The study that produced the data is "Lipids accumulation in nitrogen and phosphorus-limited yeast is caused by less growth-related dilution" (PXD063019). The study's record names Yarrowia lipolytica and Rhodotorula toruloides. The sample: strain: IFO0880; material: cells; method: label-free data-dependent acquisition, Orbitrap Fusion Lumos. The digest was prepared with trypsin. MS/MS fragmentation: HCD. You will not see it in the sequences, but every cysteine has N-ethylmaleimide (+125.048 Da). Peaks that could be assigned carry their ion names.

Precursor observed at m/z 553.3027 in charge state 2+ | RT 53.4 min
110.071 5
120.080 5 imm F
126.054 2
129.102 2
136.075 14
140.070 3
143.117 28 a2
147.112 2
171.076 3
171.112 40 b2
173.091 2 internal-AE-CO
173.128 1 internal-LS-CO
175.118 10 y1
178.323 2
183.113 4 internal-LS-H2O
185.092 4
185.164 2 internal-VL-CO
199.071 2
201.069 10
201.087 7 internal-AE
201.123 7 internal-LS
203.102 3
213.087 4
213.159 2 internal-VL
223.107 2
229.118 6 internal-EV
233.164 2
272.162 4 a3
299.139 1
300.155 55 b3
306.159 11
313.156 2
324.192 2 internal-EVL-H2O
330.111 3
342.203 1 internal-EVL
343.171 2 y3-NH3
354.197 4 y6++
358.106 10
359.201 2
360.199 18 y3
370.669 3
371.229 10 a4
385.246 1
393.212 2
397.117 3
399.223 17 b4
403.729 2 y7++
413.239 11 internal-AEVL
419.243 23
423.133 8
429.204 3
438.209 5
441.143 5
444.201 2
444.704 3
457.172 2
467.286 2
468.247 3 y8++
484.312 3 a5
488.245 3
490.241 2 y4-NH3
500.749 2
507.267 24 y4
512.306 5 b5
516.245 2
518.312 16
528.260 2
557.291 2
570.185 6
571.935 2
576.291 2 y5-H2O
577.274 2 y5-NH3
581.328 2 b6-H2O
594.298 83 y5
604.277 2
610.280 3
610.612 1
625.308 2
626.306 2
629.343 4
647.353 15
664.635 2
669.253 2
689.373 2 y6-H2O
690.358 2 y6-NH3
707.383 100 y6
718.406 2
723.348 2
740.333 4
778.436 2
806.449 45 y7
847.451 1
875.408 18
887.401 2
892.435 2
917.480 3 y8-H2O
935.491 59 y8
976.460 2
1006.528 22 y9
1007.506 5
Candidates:
* VAEVLSFGQR | secure
Formula: C49H80N14O15
Monoisotopic mass: 1104.5928 Da
Intensity explained: 70%
Bonds covered: 8 of 9
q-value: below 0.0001
Neutral mass: 1104.591 Da
Stretches of unproven order: G8-Q9